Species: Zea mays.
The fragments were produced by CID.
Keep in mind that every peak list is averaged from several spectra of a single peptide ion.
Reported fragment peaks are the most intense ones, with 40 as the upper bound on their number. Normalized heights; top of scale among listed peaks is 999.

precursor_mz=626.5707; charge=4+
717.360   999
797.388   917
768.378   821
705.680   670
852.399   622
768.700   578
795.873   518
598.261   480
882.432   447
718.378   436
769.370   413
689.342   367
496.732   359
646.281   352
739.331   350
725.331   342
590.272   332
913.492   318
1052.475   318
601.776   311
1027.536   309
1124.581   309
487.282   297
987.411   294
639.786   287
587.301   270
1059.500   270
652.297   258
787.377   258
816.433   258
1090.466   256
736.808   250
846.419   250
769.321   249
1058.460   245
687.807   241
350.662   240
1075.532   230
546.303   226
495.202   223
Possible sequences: {"LSSTPMRPETAHAPNPVTETAAPK": 0.90}
PTMs: none; Calculated monoisotopic mass: 2502.2537 Da; Intensity explained: 43%; Residues whose order the peaks leave open: S3-T4, P5-A13, T18-E19, A21-K24
Peak annotations: 487.28 -> y5, 705.68 -> y20^3, 717.36 -> y7, 768.38 -> y22^3, 768.70 -> y22^3+i, 787.38 -> b15-17^2, 795.87 -> b15^2, 797.39 -> y23^3, 816.43 -> y8, 913.49 -> y9, 1027.54 -> y10, 1059.50 -> b20^2, 1124.58 -> y11